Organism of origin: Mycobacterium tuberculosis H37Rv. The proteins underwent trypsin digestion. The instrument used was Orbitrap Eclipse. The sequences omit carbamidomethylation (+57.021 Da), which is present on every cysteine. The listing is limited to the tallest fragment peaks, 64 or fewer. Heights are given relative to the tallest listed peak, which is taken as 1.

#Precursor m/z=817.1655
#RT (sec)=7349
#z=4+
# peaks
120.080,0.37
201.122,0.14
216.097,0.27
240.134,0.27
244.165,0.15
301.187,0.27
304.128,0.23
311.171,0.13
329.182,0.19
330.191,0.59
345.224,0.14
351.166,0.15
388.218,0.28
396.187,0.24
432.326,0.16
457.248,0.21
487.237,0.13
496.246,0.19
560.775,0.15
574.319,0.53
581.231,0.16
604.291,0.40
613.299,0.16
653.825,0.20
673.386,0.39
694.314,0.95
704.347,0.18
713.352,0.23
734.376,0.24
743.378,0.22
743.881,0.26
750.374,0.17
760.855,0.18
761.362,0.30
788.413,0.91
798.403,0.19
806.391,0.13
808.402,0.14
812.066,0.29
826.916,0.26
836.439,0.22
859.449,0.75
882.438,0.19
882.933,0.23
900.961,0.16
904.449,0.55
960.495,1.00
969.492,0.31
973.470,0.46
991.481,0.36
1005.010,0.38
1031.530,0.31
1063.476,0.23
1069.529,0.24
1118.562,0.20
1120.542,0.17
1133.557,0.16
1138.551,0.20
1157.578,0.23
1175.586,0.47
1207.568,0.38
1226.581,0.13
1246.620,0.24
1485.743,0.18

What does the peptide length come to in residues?
34 residues.

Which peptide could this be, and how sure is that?
- AAEHGDLPLSFSVTNIQPAAAGSATADVSVSGPK (firm)

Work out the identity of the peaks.
120.08,imm. F
201.12,internal-LS
216.10,internal-TN
240.13,internal-PAA
244.17,y2+
301.19,y3+
311.17,internal-PAAA
329.18,internal-TNI
388.22,y4+
396.19,b8++
487.24,b10-H2O++
496.25,b10++
560.78,b11-H2O++
574.32,y6+
581.23,b6+
604.29,b12-H2O++
613.30,b12++
653.83,b13-H2O++
673.39,y7+
694.31,b7+
704.35,b14-H2O++
713.35,b14++
734.38,y17-H2O++
743.38,y17++
743.88,y17++ isotope
761.36,b15-H2O++
788.41,y8+
798.40,y18-H2O++
826.92,b16++
859.45,y9+
882.44,b17-NH3++
882.93,b17-NH3++ isotope
904.45,b9+
960.50,y10+
973.47,b10-H2O+
991.48,b10+
1031.53,y11+
1118.56,y12+
1120.54,b11-H2O+
1138.55,b11+
1157.58,y13-H2O+
1175.59,y13+
1207.57,b12-H2O+
1246.62,y14+
1485.74,y17+

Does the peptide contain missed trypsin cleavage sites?
No site was missed.

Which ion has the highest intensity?
The ion at m/z 960.495 is y10+, corresponding to the last 10 residues (TADVSVSGPK), charge 1+.